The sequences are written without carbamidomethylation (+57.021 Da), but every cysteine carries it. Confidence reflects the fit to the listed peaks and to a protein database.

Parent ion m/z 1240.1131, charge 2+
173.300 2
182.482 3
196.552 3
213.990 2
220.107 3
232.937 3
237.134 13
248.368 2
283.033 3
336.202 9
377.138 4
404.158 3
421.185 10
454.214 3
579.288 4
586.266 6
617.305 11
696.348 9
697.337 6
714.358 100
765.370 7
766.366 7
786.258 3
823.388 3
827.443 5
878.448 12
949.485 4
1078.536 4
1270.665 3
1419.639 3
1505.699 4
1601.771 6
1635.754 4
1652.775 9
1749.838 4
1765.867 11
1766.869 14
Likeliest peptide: VHVENWIAENQNAFLPPVCNK, probability 99%
PTMs: only the fixed ones; Chemical formula: C111H167N31O32S; Precursor error: +0.1 ppm; Explained intensity: 79%; From protein: 3-hydroxyanthranilate 3,4-dioxygenase (HAAO, A0A671V7P0); Residues: 8-28; Taxon: Sparus aurata; Precursor neutral mass: 2478.212 Da; Order taken from the database: V1-H2, E4-N5, N10-A13, P17-V18, C19-K21
Identified fragments:
173.300 2 none
182.482 3 none
196.552 3 none
213.990 2 none
220.107 3 none
232.937 3 none
237.134 13 b2
248.368 2 none
283.033 3 none
336.202 9 b3
377.138 4 none
404.158 3 y3-NH3
421.185 10 y3
454.214 3 int PPVC
579.288 4 b5
586.266 6 none
617.305 11 y5
696.348 9 none
697.337 6 y6-NH3
714.358 100 y6
765.370 7 b6
766.366 7 none
786.258 3 none
823.388 3 none
827.443 5 y7
878.448 12 b7
949.485 4 b8
1078.536 4 b9
1270.665 3 none
1419.639 3 none
1505.699 4 b13
1601.771 6 y14
1635.754 4 b14-NH3
1652.775 9 b14
1749.838 4 none
1765.867 11 b15
1766.869 14 b15 M+1

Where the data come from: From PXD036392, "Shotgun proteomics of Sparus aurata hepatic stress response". Taxonomy: Sparus aurata. Sample details: material: liver; trial: net handling; time: 45 days. Enzyme used for proteolysis: trypsin. Instrument = Q Exactive.